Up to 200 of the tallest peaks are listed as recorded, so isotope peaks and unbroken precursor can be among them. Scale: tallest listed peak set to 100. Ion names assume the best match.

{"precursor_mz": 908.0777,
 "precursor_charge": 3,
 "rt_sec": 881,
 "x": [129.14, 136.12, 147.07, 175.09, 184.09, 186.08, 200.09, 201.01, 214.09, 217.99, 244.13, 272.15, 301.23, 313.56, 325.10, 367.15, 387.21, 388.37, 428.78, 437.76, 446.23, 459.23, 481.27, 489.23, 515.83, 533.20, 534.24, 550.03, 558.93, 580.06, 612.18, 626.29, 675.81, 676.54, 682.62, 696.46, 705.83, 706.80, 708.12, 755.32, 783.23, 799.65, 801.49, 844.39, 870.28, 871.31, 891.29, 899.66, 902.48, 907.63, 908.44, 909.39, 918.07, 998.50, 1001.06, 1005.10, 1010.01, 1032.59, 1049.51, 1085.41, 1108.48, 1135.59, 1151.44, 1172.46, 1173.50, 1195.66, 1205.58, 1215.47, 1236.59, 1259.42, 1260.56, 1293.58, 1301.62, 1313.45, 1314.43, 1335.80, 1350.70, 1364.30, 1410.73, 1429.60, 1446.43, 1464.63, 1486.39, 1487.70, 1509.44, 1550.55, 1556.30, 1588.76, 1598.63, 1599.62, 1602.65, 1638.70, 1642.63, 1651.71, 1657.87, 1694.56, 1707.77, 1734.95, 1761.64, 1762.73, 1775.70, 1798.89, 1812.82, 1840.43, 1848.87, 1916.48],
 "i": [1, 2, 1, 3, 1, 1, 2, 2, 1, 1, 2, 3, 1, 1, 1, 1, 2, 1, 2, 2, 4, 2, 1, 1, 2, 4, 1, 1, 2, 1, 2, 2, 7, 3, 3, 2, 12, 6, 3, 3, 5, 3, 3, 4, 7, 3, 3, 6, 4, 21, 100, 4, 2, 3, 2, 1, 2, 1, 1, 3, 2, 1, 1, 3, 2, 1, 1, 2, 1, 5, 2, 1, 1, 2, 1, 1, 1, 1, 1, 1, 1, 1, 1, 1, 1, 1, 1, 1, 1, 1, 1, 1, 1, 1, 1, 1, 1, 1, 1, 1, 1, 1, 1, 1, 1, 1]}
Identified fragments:
a1 129.14
imm Y 136.12
y1 175.09
b2 244.13
b5^2 313.56
b6^2 387.21
b7^2 437.76
y4 446.23
b8^2 481.27
b4 489.23
y5 533.20
y5 13C 534.24
b5 626.29
b13^2 675.81
b20^3 676.54
y6 696.46
b6-H2O 755.32
y7 783.23
y8 870.28
y8 13C 871.31
b18-H2O^2 918.07
y9 998.50
b20-H2O^2 1005.10
y10 1085.41
y22-H2O^2 1108.48
b10 1135.59
y11 1172.46
y11 13C 1173.50
b11 1236.59
y12 1259.42
y12 13C 1260.56
b12 1293.58
b13 1350.70
y14 1429.60
y15 1486.39
b15 1550.55
b17-NH3 1707.77
y18 1761.64
y18 13C 1762.73
y19 1848.87
Proposed sequence: RSNMHFTSSSTGGLSSSQSSYSPSSR, probability 99%
Formula: C109H172N36O44S
Calculated mass: 2721.2049 Da
Share of listed intensity explained: 28%
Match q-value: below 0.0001
Neutral mass: 2721.211 Da
Order not fixed by the main ion series: R1-S2, N3-M4, P23-S25

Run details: The analysed material came from Mus musculus. The sample: strain: Swiss; material: embryonic cerebral cortex lysate; time: embryonic day 13.5; extract: Strep-Tactin pull-down, on-bead tryptic digest. The sample was digested using trypsin. Acquisition: HCD on Orbitrap Fusion. Fragments were measured at unit resolution, so match them within 0.5 m/z.